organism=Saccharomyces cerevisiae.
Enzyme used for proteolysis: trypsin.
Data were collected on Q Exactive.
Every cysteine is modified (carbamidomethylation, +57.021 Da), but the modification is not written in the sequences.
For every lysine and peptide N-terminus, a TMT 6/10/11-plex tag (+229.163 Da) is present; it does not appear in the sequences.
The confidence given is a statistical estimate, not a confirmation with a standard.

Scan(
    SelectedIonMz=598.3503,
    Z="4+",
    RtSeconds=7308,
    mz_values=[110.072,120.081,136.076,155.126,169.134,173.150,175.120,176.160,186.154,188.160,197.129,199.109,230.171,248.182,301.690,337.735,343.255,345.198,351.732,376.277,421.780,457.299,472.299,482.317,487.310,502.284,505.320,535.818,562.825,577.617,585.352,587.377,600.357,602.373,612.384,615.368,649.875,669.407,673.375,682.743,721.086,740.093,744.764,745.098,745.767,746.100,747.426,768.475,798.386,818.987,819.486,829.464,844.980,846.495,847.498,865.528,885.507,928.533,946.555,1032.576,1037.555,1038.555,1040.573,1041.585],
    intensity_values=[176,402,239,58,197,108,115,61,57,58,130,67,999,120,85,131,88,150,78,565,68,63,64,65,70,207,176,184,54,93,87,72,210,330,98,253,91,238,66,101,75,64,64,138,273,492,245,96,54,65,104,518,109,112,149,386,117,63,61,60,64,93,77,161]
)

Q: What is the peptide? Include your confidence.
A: DKPAAEVEETKEK
ID confidence: 99%
Not ruled out: none close

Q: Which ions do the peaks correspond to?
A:
* 376.277 = y1
* 505.320 = y2
* 482.317 = y4^2+
* 844.980 = y11^2+
* 682.743 = y12^3+
* 345.198 = b1
* 351.732 = b2^2+
* 535.818 = b6^2+
* 585.352 = b7^2+
* 649.875 = b8^2+
* 487.310 = y2-H2O
* 230.171 = whole tag

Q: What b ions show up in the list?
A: b1, b2, b6, b7 and b8.

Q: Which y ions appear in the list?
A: y1, y2, y4, y11 and y12.